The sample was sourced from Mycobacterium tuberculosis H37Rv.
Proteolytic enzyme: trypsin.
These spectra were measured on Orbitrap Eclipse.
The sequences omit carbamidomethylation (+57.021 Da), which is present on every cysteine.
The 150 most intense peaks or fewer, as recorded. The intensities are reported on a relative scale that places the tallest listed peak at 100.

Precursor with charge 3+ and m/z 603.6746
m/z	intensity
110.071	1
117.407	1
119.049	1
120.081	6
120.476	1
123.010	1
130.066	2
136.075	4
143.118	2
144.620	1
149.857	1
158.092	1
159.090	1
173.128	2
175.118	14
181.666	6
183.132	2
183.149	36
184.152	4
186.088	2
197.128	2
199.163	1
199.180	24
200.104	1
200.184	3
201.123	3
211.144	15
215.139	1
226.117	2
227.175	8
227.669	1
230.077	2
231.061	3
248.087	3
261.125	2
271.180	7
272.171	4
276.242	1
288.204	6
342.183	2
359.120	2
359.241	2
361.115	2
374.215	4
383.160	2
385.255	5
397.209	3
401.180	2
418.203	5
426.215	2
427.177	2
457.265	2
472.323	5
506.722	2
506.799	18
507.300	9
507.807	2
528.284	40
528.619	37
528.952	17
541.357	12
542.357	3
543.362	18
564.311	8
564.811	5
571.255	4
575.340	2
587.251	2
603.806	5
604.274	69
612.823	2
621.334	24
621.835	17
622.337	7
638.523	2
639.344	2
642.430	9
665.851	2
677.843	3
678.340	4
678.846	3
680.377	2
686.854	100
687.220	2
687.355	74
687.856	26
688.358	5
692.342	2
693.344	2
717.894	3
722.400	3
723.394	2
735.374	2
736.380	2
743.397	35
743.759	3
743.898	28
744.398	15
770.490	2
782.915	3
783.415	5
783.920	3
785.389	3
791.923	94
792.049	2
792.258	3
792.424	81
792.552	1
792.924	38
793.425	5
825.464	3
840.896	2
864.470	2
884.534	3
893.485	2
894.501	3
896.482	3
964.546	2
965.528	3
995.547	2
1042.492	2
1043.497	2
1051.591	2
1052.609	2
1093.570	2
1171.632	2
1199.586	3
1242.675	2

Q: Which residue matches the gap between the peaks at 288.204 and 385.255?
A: The residue mass of proline (P) is 97.053, which matches the gap of 97.051.

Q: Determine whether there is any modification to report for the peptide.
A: Negative.

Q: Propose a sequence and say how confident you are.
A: ILPIMNDVASVDRPIR 0.99

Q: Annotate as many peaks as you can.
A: y12++ at 686.85; y14++ at 791.92; y14++ M+1 at 792.42; y12++ M+1 at 687.36; y14+++ at 528.28; y14++ M+2 at 792.92; y14+++ M+1 at 528.62; int. LP-CO at 183.15; y13++ at 743.40; y13++ M+1 at 743.90; y12++ M+2 at 687.86; a2 at 199.18; y11++ at 621.33; y9++ at 506.80; y14+++ M+2 at 528.95; y11++ M+1 at 621.84; int. LP at 211.14; y13++ M+2 at 744.40; y1 at 175.12; y4 at 541.36; y9++ M+1 at 507.30; y10++ at 564.31; b2 at 227.18; y4++ at 271.18; y11++ M+2 at 622.34; y2 at 288.20; y14-NH3++ at 783.42; y14++ M+3 at 793.43; y3 at 385.26; y10++ M+1 at 564.81; y12++ M+3 at 688.36; int. PIMND at 571.26; y12-NH3++ at 678.34; int. LP-CO M+1 at 184.15; y12-NH3++ M+1 at 678.85; y7-NH3 at 825.46; y4 M+1 at 542.36; y14-H2O++ at 782.92; y14-NH3++ M+1 at 783.92; y12-H2O++ at 677.84; a2 M+1 at 200.18; b8 at 896.48; y8++ at 457.27; y9++ M+2 at 507.81; y11-NH3++ at 612.82; int. PIM at 342.18; int. ND at 230.08; int. MND at 361.12; y1-NH3 at 158.09
Probably co-isolated: DDQPLADTANQVALAIR (3+), giving b2 at 231.06; b3 at 359.12; y3 at 359.24; y4 at 472.32; y5 at 543.36; y6 at 642.43; y7 at 770.49; y8 at 884.53; y12 at 1242.68